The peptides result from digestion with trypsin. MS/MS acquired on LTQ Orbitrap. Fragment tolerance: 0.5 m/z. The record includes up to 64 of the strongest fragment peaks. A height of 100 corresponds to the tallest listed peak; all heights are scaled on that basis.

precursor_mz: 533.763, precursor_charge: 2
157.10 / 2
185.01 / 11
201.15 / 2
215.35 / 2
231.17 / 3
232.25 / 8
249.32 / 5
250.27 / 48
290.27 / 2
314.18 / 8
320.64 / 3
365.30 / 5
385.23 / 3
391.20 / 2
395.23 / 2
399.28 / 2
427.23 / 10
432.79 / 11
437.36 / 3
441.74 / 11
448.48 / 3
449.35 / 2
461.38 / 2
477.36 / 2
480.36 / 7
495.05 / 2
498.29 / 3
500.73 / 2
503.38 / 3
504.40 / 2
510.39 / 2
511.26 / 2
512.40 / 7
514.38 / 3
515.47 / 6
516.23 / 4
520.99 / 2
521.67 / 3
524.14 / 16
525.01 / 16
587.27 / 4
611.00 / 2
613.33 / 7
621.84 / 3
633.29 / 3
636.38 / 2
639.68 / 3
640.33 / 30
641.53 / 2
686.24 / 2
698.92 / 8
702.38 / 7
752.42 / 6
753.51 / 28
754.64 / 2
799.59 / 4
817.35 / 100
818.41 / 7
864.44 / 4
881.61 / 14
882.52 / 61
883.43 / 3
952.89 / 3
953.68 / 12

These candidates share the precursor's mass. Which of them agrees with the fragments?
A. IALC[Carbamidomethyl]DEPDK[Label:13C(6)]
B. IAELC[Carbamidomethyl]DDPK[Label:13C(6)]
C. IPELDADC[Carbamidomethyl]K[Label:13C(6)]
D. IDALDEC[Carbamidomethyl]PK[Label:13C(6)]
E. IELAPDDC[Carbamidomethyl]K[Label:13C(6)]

Answer: B, IAELC[Carbamidomethyl]DDPK[Label:13C(6)]. Ion types: b and y; matched: 9 for A, 16 for B, 5 for C, 4 for D and 8 for E.

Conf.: high, 99%
Ions assigned: b2 at 185.01, y2 at 250.27, b3 at 314.18, y3 at 365.30, b4 at 427.23, y7-H2O^2 at 432.79, y7^2 at 441.74, y8^2 at 477.36, y4 at 480.36, precursor-H2O^2 at 525.01, b5 at 587.27, y5 at 640.33, b6 at 702.38, y6 at 753.51, y6 iso1 at 754.64, b7 at 817.35, b7 iso1 at 818.41, y7-H2O at 864.44, y7 at 882.52, y7 iso1 at 883.43, y8 at 953.68